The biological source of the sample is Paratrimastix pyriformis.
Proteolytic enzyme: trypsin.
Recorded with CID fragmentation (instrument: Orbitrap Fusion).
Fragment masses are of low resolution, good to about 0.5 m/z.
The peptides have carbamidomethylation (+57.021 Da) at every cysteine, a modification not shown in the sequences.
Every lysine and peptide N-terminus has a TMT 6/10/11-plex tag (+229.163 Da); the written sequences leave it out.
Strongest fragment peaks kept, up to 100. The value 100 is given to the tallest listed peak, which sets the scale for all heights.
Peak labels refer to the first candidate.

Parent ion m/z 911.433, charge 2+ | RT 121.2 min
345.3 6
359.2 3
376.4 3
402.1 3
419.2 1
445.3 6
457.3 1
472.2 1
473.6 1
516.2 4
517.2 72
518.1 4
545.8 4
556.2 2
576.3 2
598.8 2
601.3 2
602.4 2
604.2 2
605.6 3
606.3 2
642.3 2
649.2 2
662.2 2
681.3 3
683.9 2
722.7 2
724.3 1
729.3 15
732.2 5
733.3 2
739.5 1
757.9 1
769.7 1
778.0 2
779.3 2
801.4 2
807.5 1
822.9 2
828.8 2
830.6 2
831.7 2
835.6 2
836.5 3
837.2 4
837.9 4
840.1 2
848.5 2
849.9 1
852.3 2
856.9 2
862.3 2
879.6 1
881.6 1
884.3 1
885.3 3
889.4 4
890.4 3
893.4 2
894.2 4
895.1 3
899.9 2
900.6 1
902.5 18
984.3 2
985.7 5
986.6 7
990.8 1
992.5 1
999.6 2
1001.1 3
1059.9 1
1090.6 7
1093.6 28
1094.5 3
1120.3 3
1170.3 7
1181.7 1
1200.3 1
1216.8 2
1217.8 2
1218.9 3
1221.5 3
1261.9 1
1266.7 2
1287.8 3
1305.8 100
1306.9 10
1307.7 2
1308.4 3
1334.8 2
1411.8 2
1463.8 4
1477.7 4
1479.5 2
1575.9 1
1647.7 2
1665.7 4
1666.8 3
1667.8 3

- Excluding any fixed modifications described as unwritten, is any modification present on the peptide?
  None to report.

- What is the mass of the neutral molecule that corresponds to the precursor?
  The neutral mass is 1820.851 Da, from (m/z − 1.00728) × 2.

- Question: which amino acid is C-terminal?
  Residue: arginine (R).

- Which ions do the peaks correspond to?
  359.2 is y3, 1093.6 is y9, 1305.8 is y11, 1477.7 is y13, 345.3 is b1, 402.1 is b2, 517.2 is b3, 729.3 is b5, 1090.6 is b8, 1221.5 is b9, 1334.8 is b10, 1463.8 is b11, 1647.7 is b13, 1287.8 is y11-H2O, 902.5 is precursor-H2O++, 518.1 is b3 isotope, 1094.5 is y9 isotope, 1306.9 is y11 isotope

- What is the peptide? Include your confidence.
  * DGDPDTMEMLELAR [very strong, 99%]

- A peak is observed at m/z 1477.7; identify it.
  m/z 1477.7: y13, the last 13 residues (GDPDTMEMLELAR), charge 1+.

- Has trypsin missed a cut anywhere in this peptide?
  None were missed.